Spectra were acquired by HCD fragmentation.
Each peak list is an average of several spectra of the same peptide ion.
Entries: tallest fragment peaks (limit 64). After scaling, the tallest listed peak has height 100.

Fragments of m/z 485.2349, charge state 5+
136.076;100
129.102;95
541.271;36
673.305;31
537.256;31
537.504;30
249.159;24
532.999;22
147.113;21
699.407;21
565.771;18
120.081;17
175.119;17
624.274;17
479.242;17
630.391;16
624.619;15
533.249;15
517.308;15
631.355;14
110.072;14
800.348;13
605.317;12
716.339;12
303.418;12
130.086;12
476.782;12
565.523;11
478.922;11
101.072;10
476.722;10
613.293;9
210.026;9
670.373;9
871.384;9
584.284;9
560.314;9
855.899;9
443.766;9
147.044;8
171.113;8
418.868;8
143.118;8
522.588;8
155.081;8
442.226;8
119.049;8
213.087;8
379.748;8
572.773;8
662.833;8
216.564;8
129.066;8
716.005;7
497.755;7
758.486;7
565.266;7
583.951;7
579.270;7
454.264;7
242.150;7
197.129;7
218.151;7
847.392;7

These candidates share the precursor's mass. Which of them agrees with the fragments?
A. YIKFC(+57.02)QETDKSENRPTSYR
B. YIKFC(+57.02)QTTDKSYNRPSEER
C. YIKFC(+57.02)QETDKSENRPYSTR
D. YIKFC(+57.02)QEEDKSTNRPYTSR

Choose D, YIKFC(+57.02)QEEDKSTNRPYTSR.

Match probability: 99%
Identified fragments: 136.076 imm. Y, 541.271 y9(2+), 673.305 y16(3+), 249.159 a2, 120.081 imm. F, 175.119 y1, 624.274 y15(3+), 624.619 y15(3+) M+1, 605.317 y10(2+), 716.339 y17(3+) M+1, 101.072 imm. Q, 476.722 b7-NH3(2+), 855.899 y14(2+), 442.226 y11(3+), 662.833 y11(2+), 716.005 y17(3+), 497.755 y8(2+), 847.392 y14-NH3(2+)